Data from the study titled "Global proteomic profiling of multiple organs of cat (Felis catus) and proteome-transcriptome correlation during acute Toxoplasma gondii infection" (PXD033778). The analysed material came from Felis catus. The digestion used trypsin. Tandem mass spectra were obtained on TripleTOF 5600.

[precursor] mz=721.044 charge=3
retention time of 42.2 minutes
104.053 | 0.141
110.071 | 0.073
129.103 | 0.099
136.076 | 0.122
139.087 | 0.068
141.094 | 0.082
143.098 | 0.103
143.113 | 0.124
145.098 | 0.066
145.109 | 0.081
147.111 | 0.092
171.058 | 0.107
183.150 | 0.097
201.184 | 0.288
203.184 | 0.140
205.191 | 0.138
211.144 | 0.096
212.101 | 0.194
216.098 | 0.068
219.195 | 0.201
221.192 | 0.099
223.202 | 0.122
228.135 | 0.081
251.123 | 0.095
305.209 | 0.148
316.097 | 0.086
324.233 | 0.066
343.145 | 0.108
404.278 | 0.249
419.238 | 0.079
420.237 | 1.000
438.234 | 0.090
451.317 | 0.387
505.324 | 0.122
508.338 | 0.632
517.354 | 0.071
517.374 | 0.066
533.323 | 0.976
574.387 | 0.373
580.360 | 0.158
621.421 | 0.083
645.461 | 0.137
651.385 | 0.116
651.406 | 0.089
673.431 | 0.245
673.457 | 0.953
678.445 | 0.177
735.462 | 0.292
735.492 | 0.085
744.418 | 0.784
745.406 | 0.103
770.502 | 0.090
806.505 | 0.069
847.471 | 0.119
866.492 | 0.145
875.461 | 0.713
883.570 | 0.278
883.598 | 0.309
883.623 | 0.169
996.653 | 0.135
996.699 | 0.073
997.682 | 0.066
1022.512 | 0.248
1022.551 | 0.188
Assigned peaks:
104.053  Imm-M
183.150  int(IP-CO)
211.144  int(IP)
212.101  int(PN)
216.098  int(SAG)
228.135  int(GGL)
343.145  int(PNM)
420.237  b1
451.317  y1
505.324  a2
508.338  y2
533.323  b2
621.421  y3
678.445  y4
735.462  y5
744.418  b4
806.505  y6
875.461  b5
1022.512  b6
Matches:
* [+304.2054]-DIPNMFMDSAGGLGK[+304.2054] - 99%
Modifications: an iTRAQ 8-plex tag on the N-terminus and an iTRAQ 8-plex tag on K15
Monoisotopic mass: 2160.1169 Da
Matched intensity: 48%
Backbone bonds with an ion: 11 of 14
Residues whose order the peaks leave open: P3-N4, M7-S9